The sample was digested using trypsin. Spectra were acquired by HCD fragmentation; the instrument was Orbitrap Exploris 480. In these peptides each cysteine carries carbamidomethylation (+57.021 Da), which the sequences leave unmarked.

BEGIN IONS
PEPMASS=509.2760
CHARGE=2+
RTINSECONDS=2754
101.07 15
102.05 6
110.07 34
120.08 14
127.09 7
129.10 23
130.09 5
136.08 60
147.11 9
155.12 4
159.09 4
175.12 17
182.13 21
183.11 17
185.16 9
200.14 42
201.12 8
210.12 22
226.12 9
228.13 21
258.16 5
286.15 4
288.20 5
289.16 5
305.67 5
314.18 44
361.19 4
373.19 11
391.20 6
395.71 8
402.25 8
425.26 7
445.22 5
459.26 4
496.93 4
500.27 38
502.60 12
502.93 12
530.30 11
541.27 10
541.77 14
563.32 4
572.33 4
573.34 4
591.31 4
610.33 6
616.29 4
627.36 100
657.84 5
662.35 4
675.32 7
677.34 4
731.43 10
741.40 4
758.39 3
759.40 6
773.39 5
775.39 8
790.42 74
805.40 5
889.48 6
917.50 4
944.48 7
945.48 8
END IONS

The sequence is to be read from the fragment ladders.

The precursor ion at m/z 509.2760 carries charge 2+, so its neutral mass is 1016.537 Da.

y ions: C-terminus first, starting mass water plus a proton (19.018):
y1 175.12: +156.10 = R
y2 289.16: +114.04 = N
y3 402.25: +113.09 = L/I
y4 530.30: +128.05 = Q
y5 627.36: +97.06 = P
y6 790.42: +163.06 = Y
y7 889.48: +99.06 = V
Difference between MH+ and the last y ion: 128.06 = Q

Series: b; read from: N-terminus; start: a proton (1.007):
b2 228.13: +227.12 = possibly A + R, or L/I + N, or Q + V
b3 391.20: +163.07 = Y

It matches QVYPQINR, which is 1016.540 Da by calculation. The ladders do not distinguish L from I.

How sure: 0.99
Ion assignments:
m/z 101.07: a(1)
m/z 136.08: imm. Y
m/z 175.12: y(1)
m/z 200.14: a(2)
m/z 210.12: b(2)-H2O
m/z 226.12: PQ internal
m/z 228.13: b(2)
m/z 289.16: y(2)
m/z 305.67: y(5)-NH3(2+)
m/z 314.18: y(5)(2+)
m/z 373.19: b(3)-H2O
m/z 391.20: b(3)
m/z 395.71: y(6)(2+)
m/z 402.25: y(3)
m/z 500.27: prec-H2O(2+)
m/z 530.30: y(4)
m/z 610.33: y(5)-NH3
m/z 627.36: y(5)
m/z 773.39: y(6)-NH3
m/z 790.42: y(6)
m/z 889.48: y(7)